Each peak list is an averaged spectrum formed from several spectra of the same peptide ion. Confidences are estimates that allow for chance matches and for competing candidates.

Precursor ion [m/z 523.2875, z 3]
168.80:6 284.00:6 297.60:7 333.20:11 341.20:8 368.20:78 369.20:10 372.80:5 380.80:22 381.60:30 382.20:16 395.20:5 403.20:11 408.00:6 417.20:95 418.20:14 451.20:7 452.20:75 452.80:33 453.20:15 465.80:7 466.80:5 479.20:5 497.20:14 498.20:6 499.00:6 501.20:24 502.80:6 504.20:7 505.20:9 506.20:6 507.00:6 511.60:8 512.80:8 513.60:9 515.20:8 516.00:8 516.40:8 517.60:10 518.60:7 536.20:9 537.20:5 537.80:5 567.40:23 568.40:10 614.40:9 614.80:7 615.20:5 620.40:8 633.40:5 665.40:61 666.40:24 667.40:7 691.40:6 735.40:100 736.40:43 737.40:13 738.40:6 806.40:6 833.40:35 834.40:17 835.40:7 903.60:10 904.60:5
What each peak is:
- 341.20: y3
- 567.40: y5
- 735.40: y7
- 368.20: y7²⁺
- 806.40: y8
- 903.60: y9
- 452.20: y9²⁺
- 536.20: y11²⁺
- 497.20: b5
- 665.40: b7
- 333.20: b7²⁺
- 381.60: b8²⁺
- 833.40: b9
- 417.20: b9²⁺
- 465.80: b10²⁺
- 501.20: b11²⁺
- 614.40: b13²⁺
- 517.60: precursor-H2O³⁺
- 498.20: b5 M+1
- 568.40: y5 M+1
- 666.40: b7 M+1
- 736.40: y7 M+1
- 834.40: b9 M+1
- 904.60: y9 M+1
Best candidate: KAEPAPAPAPAPEPPK (very strong, 99%)
Matched intensity: 67%
Bond coverage: 7 of 15

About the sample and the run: Species: Danio rerio. Frag. method: CID. Low-resolution MS/MS; allow 0.5 m/z on fragment masses.